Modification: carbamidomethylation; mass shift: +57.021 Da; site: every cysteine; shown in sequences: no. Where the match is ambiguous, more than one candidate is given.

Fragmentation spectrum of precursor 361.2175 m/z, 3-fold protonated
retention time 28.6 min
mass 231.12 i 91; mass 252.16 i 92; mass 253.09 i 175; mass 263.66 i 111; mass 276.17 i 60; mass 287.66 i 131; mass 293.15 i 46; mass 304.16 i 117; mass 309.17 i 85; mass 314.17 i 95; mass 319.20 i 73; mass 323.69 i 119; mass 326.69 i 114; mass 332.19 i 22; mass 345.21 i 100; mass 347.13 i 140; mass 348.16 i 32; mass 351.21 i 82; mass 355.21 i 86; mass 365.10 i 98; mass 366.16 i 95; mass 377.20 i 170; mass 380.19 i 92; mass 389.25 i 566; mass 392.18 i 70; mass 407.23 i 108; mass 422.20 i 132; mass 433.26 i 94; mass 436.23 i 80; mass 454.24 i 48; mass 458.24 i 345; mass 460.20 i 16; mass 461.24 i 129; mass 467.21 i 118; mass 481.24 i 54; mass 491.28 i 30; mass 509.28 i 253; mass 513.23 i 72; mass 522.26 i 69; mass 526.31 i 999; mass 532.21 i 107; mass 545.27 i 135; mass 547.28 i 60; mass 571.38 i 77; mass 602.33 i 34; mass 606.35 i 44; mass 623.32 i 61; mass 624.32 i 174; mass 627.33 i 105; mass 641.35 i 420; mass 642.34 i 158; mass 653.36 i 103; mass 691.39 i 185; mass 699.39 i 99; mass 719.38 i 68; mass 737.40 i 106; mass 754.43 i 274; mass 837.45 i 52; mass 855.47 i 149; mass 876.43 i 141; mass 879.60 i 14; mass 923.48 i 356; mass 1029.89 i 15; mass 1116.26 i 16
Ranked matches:
1. IITLDHITR [almost certain, 99%]
Theoretical neutral mass: 1080.6291 Da; Matched intensity: 40%; Bonds covered: 6 of 8; Source protein: Glucosamine-6-phosphate deaminase (nagB, A0A1M5IBR7); Position in protein: 210-218; Neutral mass: 1080.631 Da
Fragment assignments: {"y4^2": 263.66, "y2": 276.17, "precursor-18^3": 355.21, "y3": 389.25, "y4-17": 509.28, "y4": 526.31, "y5-18": 623.32, "y5-17": 624.32, "y5": 641.35, "y6-17": 737.40, "y6": 754.43, "y7-18": 837.45, "y7": 855.47}

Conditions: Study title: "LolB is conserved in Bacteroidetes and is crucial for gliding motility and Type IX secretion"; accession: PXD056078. The sample was taken from Flavobacterium johnsoniae. Cleavage enzyme: trypsin. These spectra were measured on timsTOF Pro.